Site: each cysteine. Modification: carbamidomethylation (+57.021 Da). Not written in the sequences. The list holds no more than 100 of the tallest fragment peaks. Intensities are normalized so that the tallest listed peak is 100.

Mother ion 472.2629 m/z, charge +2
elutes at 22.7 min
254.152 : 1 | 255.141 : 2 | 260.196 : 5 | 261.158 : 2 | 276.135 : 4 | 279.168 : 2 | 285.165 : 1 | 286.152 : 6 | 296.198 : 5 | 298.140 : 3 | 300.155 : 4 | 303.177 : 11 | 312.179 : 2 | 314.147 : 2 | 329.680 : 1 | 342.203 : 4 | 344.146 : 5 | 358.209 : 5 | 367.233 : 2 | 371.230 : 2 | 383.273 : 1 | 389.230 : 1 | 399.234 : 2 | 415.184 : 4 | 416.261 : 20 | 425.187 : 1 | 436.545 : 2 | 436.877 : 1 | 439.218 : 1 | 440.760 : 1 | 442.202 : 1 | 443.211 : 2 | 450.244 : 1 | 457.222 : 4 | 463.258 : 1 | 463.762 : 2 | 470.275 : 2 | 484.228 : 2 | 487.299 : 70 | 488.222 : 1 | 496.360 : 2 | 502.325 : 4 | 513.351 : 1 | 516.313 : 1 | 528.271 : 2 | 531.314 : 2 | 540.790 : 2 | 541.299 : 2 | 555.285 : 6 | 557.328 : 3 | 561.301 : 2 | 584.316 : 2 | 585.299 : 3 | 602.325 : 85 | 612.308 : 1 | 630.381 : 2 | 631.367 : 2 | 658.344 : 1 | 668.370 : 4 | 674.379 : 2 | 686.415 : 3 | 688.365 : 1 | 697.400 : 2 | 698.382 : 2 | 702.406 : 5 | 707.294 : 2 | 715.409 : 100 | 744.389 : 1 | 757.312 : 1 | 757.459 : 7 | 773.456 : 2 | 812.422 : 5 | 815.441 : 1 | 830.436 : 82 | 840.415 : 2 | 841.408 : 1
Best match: DLLDALQR, probability 98%
PTMs: none | Mass error: -2.3 ppm | From protein: Serine/threonine kinase PKN8 (pkn8, Q1DBL2) | Location: 887-894 | Species: Myxococcus xanthus | Observed mass: 942.511 Da | Order taken from the database: D1-L2, Q7-R8
Peak assignments:
303.177,y2
416.261,y3
487.299,y4
602.325,y5
715.409,y6
358.209,y6 2+
342.203,b3
528.271,b5
285.165,y2-H2O
286.152,y2-NH3
399.234,y3-NH3
470.275,y4-NH3
584.316,y5-H2O
585.299,y5-NH3
697.400,y6-H2O
698.382,y6-NH3
439.218,b4-H2O
463.258,precursor-H2O 2+
300.155,internal-LDA

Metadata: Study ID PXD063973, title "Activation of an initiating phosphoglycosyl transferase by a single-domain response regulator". The sample under study is from Myxococcus xanthus DK 1622. Recorded for this sample: strain: DK1622 background; material: cells. For digestion, trypsin was used. Recorded with HCD fragmentation (instrument: Orbitrap Exploris 480).